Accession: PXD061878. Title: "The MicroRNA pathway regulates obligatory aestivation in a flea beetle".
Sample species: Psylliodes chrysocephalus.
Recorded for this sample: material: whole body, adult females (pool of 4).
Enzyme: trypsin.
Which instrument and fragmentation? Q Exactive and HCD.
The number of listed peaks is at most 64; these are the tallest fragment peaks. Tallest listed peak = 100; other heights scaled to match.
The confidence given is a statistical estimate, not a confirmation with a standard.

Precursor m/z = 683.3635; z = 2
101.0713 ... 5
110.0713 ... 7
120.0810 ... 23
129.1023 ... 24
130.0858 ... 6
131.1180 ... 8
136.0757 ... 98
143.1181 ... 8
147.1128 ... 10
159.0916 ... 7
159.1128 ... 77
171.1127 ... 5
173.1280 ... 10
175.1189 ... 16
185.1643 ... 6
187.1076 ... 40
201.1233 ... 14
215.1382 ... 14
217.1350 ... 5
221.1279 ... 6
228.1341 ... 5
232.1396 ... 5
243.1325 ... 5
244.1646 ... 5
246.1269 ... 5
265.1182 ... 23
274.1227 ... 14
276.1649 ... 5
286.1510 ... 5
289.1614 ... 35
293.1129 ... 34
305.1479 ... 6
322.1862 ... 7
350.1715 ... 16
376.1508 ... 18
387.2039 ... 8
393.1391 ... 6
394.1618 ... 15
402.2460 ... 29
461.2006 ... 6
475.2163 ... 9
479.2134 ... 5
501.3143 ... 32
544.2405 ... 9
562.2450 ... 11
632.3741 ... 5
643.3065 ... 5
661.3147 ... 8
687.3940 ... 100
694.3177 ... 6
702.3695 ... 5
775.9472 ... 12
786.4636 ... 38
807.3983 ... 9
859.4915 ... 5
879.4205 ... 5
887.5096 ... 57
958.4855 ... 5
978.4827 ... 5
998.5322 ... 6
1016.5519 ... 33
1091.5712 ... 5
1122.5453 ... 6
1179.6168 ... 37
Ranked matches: {"SVYETVWVIGGR": "secure"}
Mods: none
Monoisotopic mass: 1364.7089 Da
Explained intensity: 75%
Cleavages seen: 10 of 11
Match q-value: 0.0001
Source protein: dihydrofolate reductase (PSYICH_LOCUS3106, A0A9P0CPS8)
Protein positions: 108-119
Organism: Psylliodes chrysocephalus
Neutral mass: 1364.712 Da
Stretches of unproven order: S1-V2
Peak annotations:
136.08  imm Y
143.12  internal IG-CO
159.09  imm W
159.11  a2+
171.11  internal IG
173.13  internal TV-CO
175.12  y1+
187.11  b2+
201.12  internal TV
228.13  internal IGG
232.14  y2+
265.12  internal YE-CO
289.16  y3+
293.11  internal YE
350.17  b3+
376.15  internal YET-H2O
387.20  internal TVW
394.16  internal YET
402.25  y4+
461.20  b4-H2O+
479.21  b4+
501.31  y5+
562.25  b5-H2O+
661.31  b6-H2O+
687.39  y6+
786.46  y7+
887.51  y8+
998.53  y9-H2O+
1016.55  y9+
1179.62  y10+